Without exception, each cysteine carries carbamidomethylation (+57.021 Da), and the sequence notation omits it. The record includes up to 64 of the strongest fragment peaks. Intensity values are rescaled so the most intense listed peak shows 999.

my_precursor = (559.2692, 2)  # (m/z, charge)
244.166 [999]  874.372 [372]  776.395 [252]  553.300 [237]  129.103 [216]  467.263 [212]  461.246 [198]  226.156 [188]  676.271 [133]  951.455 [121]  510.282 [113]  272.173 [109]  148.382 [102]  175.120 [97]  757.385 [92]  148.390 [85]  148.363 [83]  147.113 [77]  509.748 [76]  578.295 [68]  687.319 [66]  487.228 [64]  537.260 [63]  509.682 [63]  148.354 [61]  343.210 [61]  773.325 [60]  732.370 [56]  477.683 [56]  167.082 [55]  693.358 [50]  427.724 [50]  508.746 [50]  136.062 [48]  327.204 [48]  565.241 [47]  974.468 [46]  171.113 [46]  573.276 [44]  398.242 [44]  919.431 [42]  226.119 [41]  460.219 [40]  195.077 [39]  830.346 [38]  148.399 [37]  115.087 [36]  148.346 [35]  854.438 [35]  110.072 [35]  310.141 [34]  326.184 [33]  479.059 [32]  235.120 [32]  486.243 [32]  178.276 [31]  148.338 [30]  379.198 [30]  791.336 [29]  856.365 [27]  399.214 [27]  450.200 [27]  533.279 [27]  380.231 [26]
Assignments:
m/z 147.113: y(1) +K
m/z 244.166: y(2) +P
m/z 553.300: y(5) +PPD
m/z 791.336: y(7) +AS(ph)
m/z 919.431: y(8) +K
m/z 460.219: y(8)^2+
m/z 508.746: y(9)^2+ +P
m/z 327.204: b(3) +TPK
m/z 398.242: b(4) +A
m/z 565.241: b(5) +S(ph)
m/z 874.372: b(8) +PPD
m/z 129.103: y(1)-18
m/z 226.156: y(2)-18
m/z 693.358: y(7)-98
m/z 773.325: y(7)-18
m/z 380.231: b(4)-18
m/z 467.263: b(5)-98
m/z 776.395: b(8)-98
m/z 856.365: b(8)-18
m/z 171.113: a(2)
m/z 510.282: p-98^2+
m/z 310.141: int(PPD)
Top candidate: TPKAS(ph)PPDPK, probability 0.99
Molecular formula: C46H77N12O18P
Measured neutral mass: 1116.524 Da

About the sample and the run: The study covers Saccharomyces cerevisiae and Homo sapiens. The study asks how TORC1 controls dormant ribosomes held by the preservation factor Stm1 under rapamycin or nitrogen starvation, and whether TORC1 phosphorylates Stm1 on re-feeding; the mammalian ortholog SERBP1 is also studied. Cells lysed in guanidine HCl, reduced, alkylated with chloroacetamide, trypsin digested, C18 desalted, Fe(III)-IMAC phosphopeptide enrichment; EASY-nLC 1200 C18 nanoLC, Orbitrap Fusion Lumos DDA with HCD and Orbitrap MS2. Recorded for this sample: extract: phosphopeptides (Fe(III)-IMAC enrichment). Acquisition was done on Orbitrap Fusion Lumos.